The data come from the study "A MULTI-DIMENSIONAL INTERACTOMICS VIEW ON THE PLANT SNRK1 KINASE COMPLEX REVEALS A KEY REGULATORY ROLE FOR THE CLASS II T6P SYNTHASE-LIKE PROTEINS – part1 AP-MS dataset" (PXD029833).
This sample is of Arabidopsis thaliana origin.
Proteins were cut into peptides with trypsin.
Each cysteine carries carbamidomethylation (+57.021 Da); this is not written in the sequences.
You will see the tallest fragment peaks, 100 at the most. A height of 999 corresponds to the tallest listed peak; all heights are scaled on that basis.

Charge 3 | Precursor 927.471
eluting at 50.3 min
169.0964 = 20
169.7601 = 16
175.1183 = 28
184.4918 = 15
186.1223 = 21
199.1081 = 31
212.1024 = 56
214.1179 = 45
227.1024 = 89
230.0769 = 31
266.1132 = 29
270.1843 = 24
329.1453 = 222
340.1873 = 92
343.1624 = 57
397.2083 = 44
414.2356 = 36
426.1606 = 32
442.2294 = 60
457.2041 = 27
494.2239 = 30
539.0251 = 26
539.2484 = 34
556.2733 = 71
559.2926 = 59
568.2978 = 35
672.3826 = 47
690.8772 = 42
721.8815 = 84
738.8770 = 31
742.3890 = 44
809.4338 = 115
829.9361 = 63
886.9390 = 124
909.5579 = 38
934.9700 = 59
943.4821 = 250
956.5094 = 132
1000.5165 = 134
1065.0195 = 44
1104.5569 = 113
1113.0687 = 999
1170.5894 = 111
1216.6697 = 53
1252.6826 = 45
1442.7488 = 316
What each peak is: 175.1183 y_1 +R, 559.2926 y_4 +QQQ, 672.3826 y_5 +L, 809.4338 y_6 +H, 956.5094 y_7 +F, 1216.6697 y_9 +LF, 1442.7488 y_11 +PE, 721.8815 y_11++, 886.9390 y_14++ +DTN, 943.4821 y_15++ +L, 1113.0687 y_18++ +PEI, 214.1179 b_2 +VN, 329.1453 b_3 +D, 442.2294 b_4 +L, 556.2733 b_5 +N, 934.9700 y_15-NH3++, 1104.5569 y_18-NH3++, 539.2484 b_5-NH3, 186.1223 a_2, 414.2356 a_4, 199.1081 internal PE-CO, 212.1024 internal NP, 227.1024 internal PE, 230.0769 internal ND, 340.1873 internal PEI, 343.1624 internal NDL, 457.2041 internal NDLN, 568.2978 internal PEILD
Candidates:
  VNDLNPEILDTNPELFFHLQQQR 99%
Modified residues: none; Backbone bonds with an ion: 13 of 22; Measured neutral mass: 2779.391 Da; Order not shown by the fragments: V1-N2, P6-I8, D10-N12, P13-E14, L15-F16